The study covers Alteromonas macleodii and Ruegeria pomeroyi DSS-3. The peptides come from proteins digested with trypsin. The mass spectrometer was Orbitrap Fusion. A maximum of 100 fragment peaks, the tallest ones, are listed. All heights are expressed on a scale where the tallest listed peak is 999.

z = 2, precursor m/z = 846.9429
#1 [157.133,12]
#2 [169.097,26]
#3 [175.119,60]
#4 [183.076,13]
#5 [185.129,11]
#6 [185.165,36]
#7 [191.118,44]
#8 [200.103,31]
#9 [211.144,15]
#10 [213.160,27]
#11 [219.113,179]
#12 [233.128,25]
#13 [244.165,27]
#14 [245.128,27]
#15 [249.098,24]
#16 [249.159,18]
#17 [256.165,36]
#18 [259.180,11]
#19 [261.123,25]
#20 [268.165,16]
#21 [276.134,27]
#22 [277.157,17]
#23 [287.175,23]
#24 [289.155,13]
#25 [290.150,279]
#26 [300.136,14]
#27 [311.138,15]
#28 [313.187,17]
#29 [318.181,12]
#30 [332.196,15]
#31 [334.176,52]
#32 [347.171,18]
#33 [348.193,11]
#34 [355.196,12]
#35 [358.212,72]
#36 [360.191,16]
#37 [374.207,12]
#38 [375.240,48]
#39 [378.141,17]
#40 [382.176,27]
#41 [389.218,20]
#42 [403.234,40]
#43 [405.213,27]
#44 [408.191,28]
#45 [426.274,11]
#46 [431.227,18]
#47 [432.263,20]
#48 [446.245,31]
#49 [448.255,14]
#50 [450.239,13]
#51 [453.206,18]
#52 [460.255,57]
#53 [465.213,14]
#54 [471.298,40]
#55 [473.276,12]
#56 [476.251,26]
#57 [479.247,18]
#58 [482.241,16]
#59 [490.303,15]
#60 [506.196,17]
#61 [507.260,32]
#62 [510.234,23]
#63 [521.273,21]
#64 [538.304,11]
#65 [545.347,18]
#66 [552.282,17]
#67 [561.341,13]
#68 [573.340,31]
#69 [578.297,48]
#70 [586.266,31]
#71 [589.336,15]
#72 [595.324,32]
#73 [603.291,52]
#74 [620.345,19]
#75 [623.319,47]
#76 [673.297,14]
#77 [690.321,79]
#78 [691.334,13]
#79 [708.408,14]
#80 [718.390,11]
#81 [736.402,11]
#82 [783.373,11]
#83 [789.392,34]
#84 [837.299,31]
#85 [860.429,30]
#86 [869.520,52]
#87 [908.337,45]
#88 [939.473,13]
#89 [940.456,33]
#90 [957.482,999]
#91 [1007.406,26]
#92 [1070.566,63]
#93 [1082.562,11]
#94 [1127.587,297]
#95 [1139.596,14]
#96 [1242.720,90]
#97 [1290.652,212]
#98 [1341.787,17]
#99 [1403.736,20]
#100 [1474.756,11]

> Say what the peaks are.
y_1 +R: 175.119
y_5: 603.291
y_6 +S: 690.321
y_7 +V: 789.392
y_8 +A: 860.429
y_9 +P: 957.482
y_9++: 479.247
y_10 +L: 1070.566
y_11 +G: 1127.587
y_12 +Y: 1290.652
y_13 +L: 1403.736
b_2 +FA: 219.113
b_3 +A: 290.150
b_4 +L: 403.234
b_6 +YG: 623.319
b_7 +L: 736.402
y_5-NH3: 586.266
y_6-NH3: 673.297
y_9-H2O: 939.473
y_9-NH3: 940.456
b_7-H2O: 718.390
a_2: 191.118
a_4: 375.240
a_6: 595.324
a_7: 708.408
internal-AL-CO: 157.133
internal-PA: 169.097
internal-AL: 185.129
internal-LP: 211.144
internal-LY-CO: 249.159
internal-AAL: 256.165
internal-GLP: 268.165
internal-LY: 277.157
internal-PMA: 300.136
internal-LYG: 334.176
internal-ALY: 348.193
internal-PAVS: 355.196
internal-ALYG: 405.213
internal-YGLP: 431.227

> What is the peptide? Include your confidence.
FAALYGLPAVSPMAER
Chance of being right: 0.99

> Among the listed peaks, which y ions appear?
y1, y5, y6, y7, y8, y9, y10, y11, y12 and y13.